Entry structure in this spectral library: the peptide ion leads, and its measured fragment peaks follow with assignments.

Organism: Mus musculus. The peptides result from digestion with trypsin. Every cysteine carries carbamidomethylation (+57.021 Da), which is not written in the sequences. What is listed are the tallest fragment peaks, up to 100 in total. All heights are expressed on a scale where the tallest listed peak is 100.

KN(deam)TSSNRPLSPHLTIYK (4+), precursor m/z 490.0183
{110.07, 30} = imm(H), {112.08, 46}, {120.08, 9}, {129.10, 100} = y1-H2O, {129.11, 6} = imm(R),
{130.09, 44} = y1-NH3, {136.08, 66} = imm(Y), {138.06, 6}, {143.12, 7}, {147.11, 53} = y1,
{155.08, 6}, {170.06, 6}, {171.08, 16}, {171.11, 7}, {175.12, 16},
{181.10, 9}, {187.14, 7}, {189.09, 16}, {197.13, 5}, {199.07, 7},
{199.11, 12}, {215.14, 8}, {217.08, 7}, {217.13, 8}, {226.12, 7} = b2-H2O,
{244.13, 11} = b2, {244.17, 8}, {254.15, 6}, {260.20, 7}, {262.15, 47},
{276.17, 12}, {310.18, 32} = y2, {311.15, 29}, {343.11, 6}, {346.14, 9},
{357.25, 6}, {360.16, 7}, {377.18, 12}, {387.73, 5} = y6²⁺, {401.23, 5},
{405.21, 6}, {423.26, 8} = y3, {426.22, 7}, {435.22, 8}, {436.26, 5} = y7²⁺,
{440.89, 8} = b12³⁺, {449.23, 9}, {457.73, 6}, {458.24, 11}, {480.75, 7},
{481.25, 15}, {481.51, 6}, {481.72, 5}, {485.76, 13} = prec-NH3⁴⁺, {486.01, 15} = prec-NH3⁴⁺ isotope,
{497.28, 6}, {497.79, 6}, {500.59, 9}, {506.26, 16}, {512.27, 10} = b14³⁺,
{512.60, 11} = b14³⁺ isotope, {520.24, 15}, {520.32, 6}, {524.24, 13}, {524.31, 11} = y4,
{534.77, 9} = b10-H2O²⁺, {535.27, 12} = b10-NH3²⁺, {539.27, 7}, {543.78, 19} = b10²⁺, {571.98, 14} = y15³⁺,
{574.31, 6}, {579.98, 5}, {596.79, 8}, {598.98, 6}, {604.65, 5},
{604.98, 6}, {610.32, 10} = y16³⁺, {621.30, 80}, {633.32, 14}, {637.38, 15} = y5,
{638.32, 7}, {645.34, 6}, {646.34, 9}, {652.33, 9} = b12-NH3²⁺, {660.83, 7} = b12²⁺,
{675.38, 6}, {692.36, 6}, {694.85, 11}, {716.35, 7}, {717.37, 9} = b13²⁺,
{758.42, 6}, {759.40, 7}, {763.43, 6} = y13²⁺, {763.93, 9} = y13²⁺ isotope, {781.36, 5},
{793.39, 9}, {806.94, 23} = y14²⁺, {843.44, 6}, {857.47, 5} = y15²⁺, {958.46, 7}
Chance of being right: 98%

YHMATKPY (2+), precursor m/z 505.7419
{101.07, 2}, {108.22, 1}, {110.07, 29} = imm(H), {116.07, 3}, {120.08, 3},
{129.10, 58}, {136.08, 18} = imm(Y), {147.11, 2}, {157.10, 2}, {166.06, 25},
{173.13, 3}, {175.09, 1} = int. MA-CO, {175.12, 4}, {176.84, 1}, {182.08, 2} = y1,
{185.09, 2}, {186.12, 2}, {193.11, 5}, {203.08, 6} = int. MA, {212.14, 12} = int. TK-H2O,
{212.82, 2}, {212.84, 1}, {226.15, 3} = int. KP, {228.11, 11}, {230.15, 31} = int. TK,
{233.13, 3}, {241.11, 2} = int. HM-CO, {244.17, 3}, {269.11, 10} = int. HM, {273.13, 28} = a2,
{279.13, 77} = y2, {283.18, 4}, {284.10, 34}, {284.14, 2}, {301.13, 100} = b2,
{301.19, 5}, {304.13, 12} = int. MAT, {322.13, 3}, {333.67, 5}, {340.14, 3} = int. HMA,
{342.68, 2}, {368.14, 4}, {397.69, 2}, {401.21, 3}, {406.20, 2} = b7-H2O²⁺,
{406.69, 2} = b7-NH3²⁺, {407.23, 8} = y3, {414.16, 3} = b3-H2O, {414.22, 10}, {415.20, 6} = b7²⁺,
{423.18, 2}, {424.21, 41} = y7²⁺, {424.27, 2}, {429.20, 1}, {432.17, 26} = b3,
{432.23, 5} = int. MATK, {438.23, 1}, {441.19, 3} = int. HMAT, {462.76, 2}, {487.72, 1},
{488.22, 5}, {496.74, 1} = prec-H2O²⁺, {503.21, 6} = b4, {508.28, 4} = y4, {511.27, 3},
{529.28, 4}, {542.33, 2}, {569.29, 6}, {579.31, 10} = y5, {586.25, 5} = b5-H2O,
{604.25, 6} = b5, {613.37, 4}, {680.32, 2}, {692.34, 2} = y6-H2O, {710.35, 19} = y6,
{714.32, 1}, {732.35, 3} = b6
Chance of being right: 99%